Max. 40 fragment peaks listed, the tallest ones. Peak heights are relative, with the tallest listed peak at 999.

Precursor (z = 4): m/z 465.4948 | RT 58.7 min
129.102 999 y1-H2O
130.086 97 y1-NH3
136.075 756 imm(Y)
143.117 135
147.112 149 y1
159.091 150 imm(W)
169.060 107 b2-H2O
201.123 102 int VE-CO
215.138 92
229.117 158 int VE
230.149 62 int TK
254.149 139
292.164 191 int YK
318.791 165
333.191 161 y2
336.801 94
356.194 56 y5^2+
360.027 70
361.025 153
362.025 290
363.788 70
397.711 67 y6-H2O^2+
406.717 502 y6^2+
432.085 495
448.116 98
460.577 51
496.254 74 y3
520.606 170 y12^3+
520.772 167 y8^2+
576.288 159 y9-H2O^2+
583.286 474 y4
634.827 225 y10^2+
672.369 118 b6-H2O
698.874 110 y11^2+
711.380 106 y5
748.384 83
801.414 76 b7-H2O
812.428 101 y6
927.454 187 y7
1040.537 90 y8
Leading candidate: EGIYKVEIDTKSYWK
Estimated confidence: 75%
Other contenders: EGLYKVELDTKSYWK, 20%
I/L variants: identical fragment masses.
Observed mass: 1857.950 Da

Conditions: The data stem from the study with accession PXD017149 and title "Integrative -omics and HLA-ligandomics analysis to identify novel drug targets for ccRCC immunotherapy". Species of origin: Homo sapiens. Sample details: material: tumor tissue; clinical group: clear cell renal cell carcinoma; extract: HLA class II peptides (Tü39 and L243 immunoprecipitation). The peptides were measured without protease digestion. Instrument: LTQ Orbitrap (fragmentation by HCD).